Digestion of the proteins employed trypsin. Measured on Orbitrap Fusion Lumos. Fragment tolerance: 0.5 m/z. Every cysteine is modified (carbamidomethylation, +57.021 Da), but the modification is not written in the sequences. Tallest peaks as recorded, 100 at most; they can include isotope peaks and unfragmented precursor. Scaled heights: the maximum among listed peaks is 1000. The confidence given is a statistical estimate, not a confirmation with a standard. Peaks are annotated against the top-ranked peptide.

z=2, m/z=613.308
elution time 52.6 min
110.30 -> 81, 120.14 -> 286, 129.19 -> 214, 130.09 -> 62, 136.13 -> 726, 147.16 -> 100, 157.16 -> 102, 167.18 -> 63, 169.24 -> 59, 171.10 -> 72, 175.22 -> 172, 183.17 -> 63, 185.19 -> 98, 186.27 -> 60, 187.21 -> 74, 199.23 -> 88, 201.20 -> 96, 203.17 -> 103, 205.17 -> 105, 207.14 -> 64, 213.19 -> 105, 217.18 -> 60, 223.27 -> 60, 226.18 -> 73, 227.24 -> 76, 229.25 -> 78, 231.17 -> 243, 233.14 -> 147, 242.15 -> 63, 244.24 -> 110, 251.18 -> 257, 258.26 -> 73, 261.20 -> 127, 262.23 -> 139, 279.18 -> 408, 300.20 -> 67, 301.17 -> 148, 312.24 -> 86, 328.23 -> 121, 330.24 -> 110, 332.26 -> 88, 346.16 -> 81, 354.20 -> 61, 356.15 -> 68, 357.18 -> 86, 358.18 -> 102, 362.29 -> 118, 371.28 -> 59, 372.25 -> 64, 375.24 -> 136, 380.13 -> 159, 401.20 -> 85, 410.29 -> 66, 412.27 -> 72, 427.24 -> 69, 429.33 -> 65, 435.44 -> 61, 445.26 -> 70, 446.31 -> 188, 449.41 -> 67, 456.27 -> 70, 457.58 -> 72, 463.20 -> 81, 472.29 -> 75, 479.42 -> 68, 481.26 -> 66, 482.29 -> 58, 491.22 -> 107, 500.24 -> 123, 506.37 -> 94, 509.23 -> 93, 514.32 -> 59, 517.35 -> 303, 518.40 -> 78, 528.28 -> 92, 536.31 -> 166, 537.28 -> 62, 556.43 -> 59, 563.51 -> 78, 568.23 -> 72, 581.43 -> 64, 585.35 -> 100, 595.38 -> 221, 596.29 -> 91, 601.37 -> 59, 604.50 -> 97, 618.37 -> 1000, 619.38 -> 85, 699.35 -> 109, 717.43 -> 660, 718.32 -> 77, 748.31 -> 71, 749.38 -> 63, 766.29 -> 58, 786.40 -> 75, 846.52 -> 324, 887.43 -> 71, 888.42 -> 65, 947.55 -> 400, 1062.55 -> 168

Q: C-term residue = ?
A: R, arginine.

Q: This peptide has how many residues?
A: 11 residues in total.

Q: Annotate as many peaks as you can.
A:
| m/z | ion |
|---|---|
| 175.22 | y1 |
| 262.23 | y2 |
| 375.24 | y3 |
| 446.31 | y4 |
| 517.35 | y5 |
| 618.37 | y6 |
| 717.43 | y7 |
| 846.52 | y8 |
| 947.55 | y9 |
| 1062.55 | y10 |
| 279.18 | b2 |
| 380.13 | b3 |
| 509.23 | b4 |
| 157.16 | y1-18 |
| 429.33 | y4-17 |
| 601.37 | y6-17 |
| 261.20 | b2-18 |
| 491.22 | b4-18 |
| 251.18 | a2 |
| 481.26 | a4 |
| 604.50 | parent-18^2 |
| 518.40 | y5 isotope |
| 619.38 | y6 isotope |
| 718.32 | y7 isotope |

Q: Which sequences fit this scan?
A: YDTEVTAALSR [0.99]

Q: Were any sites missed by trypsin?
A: Missed cleavages: none.

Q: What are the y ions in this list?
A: y1, y2, y3, y4, y5, y6, y7, y8, y9 and y10.

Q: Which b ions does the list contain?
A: b2, b3 and b4.